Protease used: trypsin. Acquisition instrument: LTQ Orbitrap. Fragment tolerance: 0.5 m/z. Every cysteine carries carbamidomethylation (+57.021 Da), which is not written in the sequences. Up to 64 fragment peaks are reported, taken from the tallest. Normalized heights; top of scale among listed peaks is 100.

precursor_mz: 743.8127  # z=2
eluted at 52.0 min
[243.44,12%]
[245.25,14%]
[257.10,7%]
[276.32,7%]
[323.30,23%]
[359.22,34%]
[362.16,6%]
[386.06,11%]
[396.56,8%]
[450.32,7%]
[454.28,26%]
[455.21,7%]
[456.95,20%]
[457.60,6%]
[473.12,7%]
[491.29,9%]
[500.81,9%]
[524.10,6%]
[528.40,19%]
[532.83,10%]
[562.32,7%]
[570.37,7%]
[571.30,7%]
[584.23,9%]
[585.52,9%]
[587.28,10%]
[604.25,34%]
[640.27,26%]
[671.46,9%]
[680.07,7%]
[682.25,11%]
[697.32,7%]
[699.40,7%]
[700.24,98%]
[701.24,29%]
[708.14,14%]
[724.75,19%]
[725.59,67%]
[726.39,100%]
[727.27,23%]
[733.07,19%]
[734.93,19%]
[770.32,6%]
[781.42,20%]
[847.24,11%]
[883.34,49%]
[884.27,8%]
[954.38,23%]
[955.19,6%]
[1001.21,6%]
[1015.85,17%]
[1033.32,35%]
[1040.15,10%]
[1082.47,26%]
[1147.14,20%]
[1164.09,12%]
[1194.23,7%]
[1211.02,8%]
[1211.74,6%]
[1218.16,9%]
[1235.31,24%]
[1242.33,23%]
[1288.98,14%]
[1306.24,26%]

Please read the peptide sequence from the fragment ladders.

The neutral mass is 1485.611 Da for the 2+ precursor at m/z 743.8127.

y series from the C-terminal end, starting value H2O + H+ (19.018):
y(n) 323.30: +304.28 = unidentified residues
y(n) 454.28: +130.98 = M
y(n) 640.27: +185.99 = W
y(n) 883.34: +243.07 = possibly D + K/Q, or E + N, or G + W, or R + S (order not shown)
y(n) 954.38: +71.04 = A
y(n) 1082.47: +128.09 = K/Q
y(n) 1211.74: +129.27 = E
From the last y ion up to MH+: 274.88 = possibly C(+57.02) + D, or F + K/Q, or K/Q + M(+15.99) (order not shown)

Take a proton (1.007) as the start and read the b series from the N-terminus:
b(n) 604.25: +603.24 = unidentified residues
b(n) 733.07: +128.82 = E
b(n) 847.24: +114.17 = N
b(n) 1033.32: +186.08 = W
b(n) 1235.31: +201.99 = possibly A + M, or D + S, or T + T (order not shown)
b(n) 1306.24: +70.93 = A
Remainder from the last b ion to MH+ minus water: 162.37 = unidentified residues

The complement of y 323.30 lies 70.98 from b 1235.31: A

These singly charged ions give only part of the sequence: (274.88 Da)E(K/Q)AENWMAA(162.37 Da).

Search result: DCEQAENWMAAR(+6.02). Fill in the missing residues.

DC(+57.02) weighs 275.058, for the gap of 274.88.
R(+6.02) weighs 162.121, for the gap of 162.37.
Peptide mass: 1485.607 Da (calculated).

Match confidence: secure, 99%
Interpreted peaks:
y7 883.34
b8 1033.32
b5 604.25
y9 1082.47
y4 454.28
b11 1306.24
y5 640.27
b10 1235.31
y3 323.30
y8 954.38
b6 733.07
prec-18^2 734.93
b7 847.24
y9-18^2 or b4 532.83
b5-17 587.28
y7 13C 884.27
y4 13C 455.21
y8 13C 955.19
y10 1211.74